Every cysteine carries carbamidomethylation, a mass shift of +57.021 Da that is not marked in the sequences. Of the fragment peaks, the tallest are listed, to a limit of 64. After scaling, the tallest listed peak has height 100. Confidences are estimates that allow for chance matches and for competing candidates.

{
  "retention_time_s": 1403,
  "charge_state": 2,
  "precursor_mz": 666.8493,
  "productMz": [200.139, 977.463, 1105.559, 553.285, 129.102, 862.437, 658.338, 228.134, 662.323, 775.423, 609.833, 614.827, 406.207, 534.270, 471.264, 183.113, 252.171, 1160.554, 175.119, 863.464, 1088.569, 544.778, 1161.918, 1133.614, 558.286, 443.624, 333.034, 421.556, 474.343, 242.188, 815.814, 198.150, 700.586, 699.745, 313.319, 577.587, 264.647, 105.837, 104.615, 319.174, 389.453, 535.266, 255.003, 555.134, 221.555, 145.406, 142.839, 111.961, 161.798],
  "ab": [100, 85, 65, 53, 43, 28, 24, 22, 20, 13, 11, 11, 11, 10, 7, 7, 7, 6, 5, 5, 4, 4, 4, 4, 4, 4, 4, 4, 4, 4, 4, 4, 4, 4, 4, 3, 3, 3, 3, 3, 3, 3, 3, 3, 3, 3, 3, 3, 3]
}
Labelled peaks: [(175.119, "y1"), (319.174, "y3"), (406.207, "y4"), (534.270, "y5"), (662.323, "y6"), (862.437, "y8"), (977.463, "y9"), (1105.559, "y10"), (553.285, "y10++"), (609.833, "y11++"), (228.134, "b2"), (471.264, "b4"), (558.286, "b5"), (544.778, "y10-NH3++"), (200.139, "a2"), (658.338, "prec-NH3++"), (242.188, "int(IK)")]
Potential peptides:
* NIKDSLQQSSGR | high, 99%
PTMs: none
Elemental formula: C53H93N19O21
Theoretical neutral mass: 1331.6793 Da
Explained intensity: 72%
Bonds covered: 10 of 11
Order taken from the database: S10-G11

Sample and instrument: The sample originates from Homo sapiens. Digest: trypsin. The experiment used HCD for fragmentation.